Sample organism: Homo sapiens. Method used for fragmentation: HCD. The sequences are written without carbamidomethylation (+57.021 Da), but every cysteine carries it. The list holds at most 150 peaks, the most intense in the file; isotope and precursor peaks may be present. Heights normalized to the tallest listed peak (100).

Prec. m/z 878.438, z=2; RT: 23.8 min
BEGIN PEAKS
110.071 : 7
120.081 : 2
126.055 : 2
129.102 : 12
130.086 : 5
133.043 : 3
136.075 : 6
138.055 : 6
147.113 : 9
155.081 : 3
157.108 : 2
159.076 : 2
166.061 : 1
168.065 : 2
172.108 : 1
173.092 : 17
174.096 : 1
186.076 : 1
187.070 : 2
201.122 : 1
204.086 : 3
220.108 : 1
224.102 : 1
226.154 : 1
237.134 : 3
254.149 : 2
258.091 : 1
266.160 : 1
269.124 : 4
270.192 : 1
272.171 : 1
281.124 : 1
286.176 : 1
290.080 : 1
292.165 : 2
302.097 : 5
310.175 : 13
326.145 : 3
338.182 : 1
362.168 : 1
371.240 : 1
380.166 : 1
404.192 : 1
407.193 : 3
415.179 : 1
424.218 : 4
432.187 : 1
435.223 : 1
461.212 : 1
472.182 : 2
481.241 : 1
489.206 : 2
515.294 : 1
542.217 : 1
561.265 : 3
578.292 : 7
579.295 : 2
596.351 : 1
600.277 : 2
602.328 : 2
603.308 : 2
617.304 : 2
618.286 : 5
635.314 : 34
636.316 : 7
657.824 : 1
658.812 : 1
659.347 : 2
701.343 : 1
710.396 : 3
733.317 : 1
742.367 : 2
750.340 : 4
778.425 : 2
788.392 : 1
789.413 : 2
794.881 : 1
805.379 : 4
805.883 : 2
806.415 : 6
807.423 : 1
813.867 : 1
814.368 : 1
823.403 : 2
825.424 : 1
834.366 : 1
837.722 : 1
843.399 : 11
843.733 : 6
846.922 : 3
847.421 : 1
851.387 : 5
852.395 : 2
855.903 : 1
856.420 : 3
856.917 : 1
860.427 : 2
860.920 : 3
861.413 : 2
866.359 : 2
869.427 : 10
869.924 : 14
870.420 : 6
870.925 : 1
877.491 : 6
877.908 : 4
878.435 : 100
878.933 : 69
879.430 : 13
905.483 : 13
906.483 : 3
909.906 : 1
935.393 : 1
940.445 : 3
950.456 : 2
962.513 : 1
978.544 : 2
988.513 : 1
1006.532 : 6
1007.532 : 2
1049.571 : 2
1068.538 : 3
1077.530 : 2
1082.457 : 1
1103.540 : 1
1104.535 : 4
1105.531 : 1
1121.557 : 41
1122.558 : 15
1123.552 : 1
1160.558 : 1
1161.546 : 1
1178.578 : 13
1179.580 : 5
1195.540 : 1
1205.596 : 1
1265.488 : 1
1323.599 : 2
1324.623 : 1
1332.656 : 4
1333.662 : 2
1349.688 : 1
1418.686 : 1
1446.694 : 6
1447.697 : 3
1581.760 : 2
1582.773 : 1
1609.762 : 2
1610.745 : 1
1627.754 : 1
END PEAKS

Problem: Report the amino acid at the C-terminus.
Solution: Lysine, K.

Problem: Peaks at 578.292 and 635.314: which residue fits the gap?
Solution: The peaks are 57.022 apart, matching glycine (G) with residue mass 57.021.

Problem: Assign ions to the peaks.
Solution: y1 +K 147.113; y2 +Y 310.175; y3 +N 424.218; y4 +G 481.241; y5 +P 578.292; y6 +G 635.314; y7 +D 750.340; y8 +T 851.387; y9 +V 950.456; b2 +RL 270.192; b3 +T 371.240; b5 +GS 515.294; b6 +S 602.328; b7 +G 659.347; b8 +F 806.415; b9 +V 905.483; b10 +T 1006.532; b11 +D 1121.557; b12 +G 1178.578; b14 +PG 1332.656; b15 +N 1446.694; b16 +Y 1609.762; b16++ 805.379; y1-H2O 129.102; y1-NH3 130.086; y2-H2O 292.165; y3-NH3 407.193; y5-NH3 561.265; y6-NH3 618.286; y7-NH3 733.317; y8-NH3 834.366; y16-H2O 1581.760; b10-H2O 988.513; b11-H2O 1103.540; b11-NH3 1104.535; b12-H2O 1160.558; b12-NH3 1161.546; b14-H2O++ 657.824; a9 877.491; parent-H2O++ 869.427; parent-NH3++ 869.924; parent++ 878.435; int. GP 155.081; int. TG 159.076; int. VT 201.122; int. PGN 269.124; int. GPGN 326.145; int. PGNY 432.187; Imm-F 120.081; Imm-Y 136.075; y5 isotope 579.295; y6 isotope 636.316; b16++ isotope 805.883; b8 isotope 807.423; y8 isotope 852.395; parent-NH3++ isotope 870.420; parent-NH3++ 2nd isotope 870.925; parent++ isotope 878.933; parent++ 2nd isotope 879.430; b9 isotope 906.483; b10 isotope 1007.532; b11-NH3 isotope 1105.531; b11 isotope 1122.558; b11 2nd isotope 1123.552; b12 isotope 1179.580; b14 isotope 1333.662; b15 isotope 1447.697; y16-H2O isotope 1582.773

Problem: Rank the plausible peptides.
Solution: RLTGSSGFVTDGPGNYK
Est. probability: 99%
Lower-ranked matches: none close

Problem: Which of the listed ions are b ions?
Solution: b2, b3, b5, b6, b7, b8, b9, b10, b11, b12, b14, b15 and b16.

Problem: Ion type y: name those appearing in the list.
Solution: y1, y2, y3, y4, y5, y6, y7, y8 and y9.

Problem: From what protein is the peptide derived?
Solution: Attractin (ATRN, O75882), residues 137 to 153.

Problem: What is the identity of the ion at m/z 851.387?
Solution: The peak at m/z 851.387 is the ion y8, which here means the last 8 residues (TDGPGNYK), charge 1+.